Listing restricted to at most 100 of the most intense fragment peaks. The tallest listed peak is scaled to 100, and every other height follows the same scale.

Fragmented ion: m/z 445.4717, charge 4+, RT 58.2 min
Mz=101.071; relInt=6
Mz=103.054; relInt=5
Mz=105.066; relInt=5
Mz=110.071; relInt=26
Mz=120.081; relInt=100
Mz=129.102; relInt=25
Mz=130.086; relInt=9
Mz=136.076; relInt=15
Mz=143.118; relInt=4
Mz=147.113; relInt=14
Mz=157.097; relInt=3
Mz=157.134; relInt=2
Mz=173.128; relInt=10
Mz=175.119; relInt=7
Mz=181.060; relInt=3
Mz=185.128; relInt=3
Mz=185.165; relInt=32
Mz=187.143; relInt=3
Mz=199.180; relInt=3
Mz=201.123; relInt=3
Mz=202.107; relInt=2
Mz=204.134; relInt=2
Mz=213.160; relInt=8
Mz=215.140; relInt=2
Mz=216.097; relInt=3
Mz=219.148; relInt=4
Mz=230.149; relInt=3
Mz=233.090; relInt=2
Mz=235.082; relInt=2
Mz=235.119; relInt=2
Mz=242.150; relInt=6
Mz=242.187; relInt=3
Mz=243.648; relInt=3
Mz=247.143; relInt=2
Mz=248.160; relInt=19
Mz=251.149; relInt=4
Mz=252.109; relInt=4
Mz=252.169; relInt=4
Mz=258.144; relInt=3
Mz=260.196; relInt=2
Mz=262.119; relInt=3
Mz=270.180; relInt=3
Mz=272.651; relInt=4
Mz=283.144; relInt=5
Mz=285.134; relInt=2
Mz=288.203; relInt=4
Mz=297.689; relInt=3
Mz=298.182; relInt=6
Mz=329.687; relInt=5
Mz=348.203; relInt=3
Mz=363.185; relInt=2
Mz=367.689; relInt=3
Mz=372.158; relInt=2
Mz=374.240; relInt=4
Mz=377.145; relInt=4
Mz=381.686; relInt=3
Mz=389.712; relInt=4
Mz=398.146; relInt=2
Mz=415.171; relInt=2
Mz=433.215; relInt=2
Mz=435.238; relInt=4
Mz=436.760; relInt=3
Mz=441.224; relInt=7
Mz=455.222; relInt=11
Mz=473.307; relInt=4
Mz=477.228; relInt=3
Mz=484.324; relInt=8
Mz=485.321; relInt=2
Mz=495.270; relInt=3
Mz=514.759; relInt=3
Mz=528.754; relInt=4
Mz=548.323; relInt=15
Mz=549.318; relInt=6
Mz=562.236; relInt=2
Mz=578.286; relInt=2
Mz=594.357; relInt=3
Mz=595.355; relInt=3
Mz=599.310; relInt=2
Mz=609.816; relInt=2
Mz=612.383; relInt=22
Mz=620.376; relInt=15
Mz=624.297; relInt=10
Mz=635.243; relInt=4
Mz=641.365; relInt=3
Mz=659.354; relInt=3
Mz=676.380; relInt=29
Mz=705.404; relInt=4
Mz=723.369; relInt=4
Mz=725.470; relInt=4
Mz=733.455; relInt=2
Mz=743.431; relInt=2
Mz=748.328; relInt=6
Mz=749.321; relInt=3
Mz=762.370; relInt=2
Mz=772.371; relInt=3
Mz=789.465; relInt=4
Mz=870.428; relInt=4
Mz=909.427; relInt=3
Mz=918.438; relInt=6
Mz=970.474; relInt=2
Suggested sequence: FYNHPLHFVFNDTK, probability 99%
Modifications: none
Chemical formula: C86H115N21O21
Mass error: +0.0 ppm
Matched intensity: 43%
Bond coverage: 9 of 13
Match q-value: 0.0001
Peaks accounted for: y1+ at 147.11 | y2+ at 248.16 | y3+ at 363.19 | y4+ at 477.23 | y5+ at 624.30 | y6+ at 723.37 | y7+ at 870.43 | b4+ at 562.24 | b6+ at 772.37 | b7+ at 909.43 | b7++ at 455.22 | b8++ at 528.75 | b9++ at 578.29 | y1-H2O+ at 129.10 | y1-NH3+ at 130.09 | y2-H2O+ at 230.15 | a2+ at 283.14 | internal HPL at 348.20 | internal FND at 377.15 | internal YNH at 415.17 | internal PLHF at 495.27 | imm. H at 110.07 | imm. F at 120.08 | imm. Y at 136.08

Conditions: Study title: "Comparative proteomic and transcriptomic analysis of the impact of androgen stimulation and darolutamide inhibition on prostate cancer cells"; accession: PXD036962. The sample was sourced from Homo sapiens. Conditions of this sample: strain: VCaP; material: prostate cancer cell line. Protease: trypsin. The measurements used Q Exactive Plus as the mass spectrometer and HCD for fragmentation.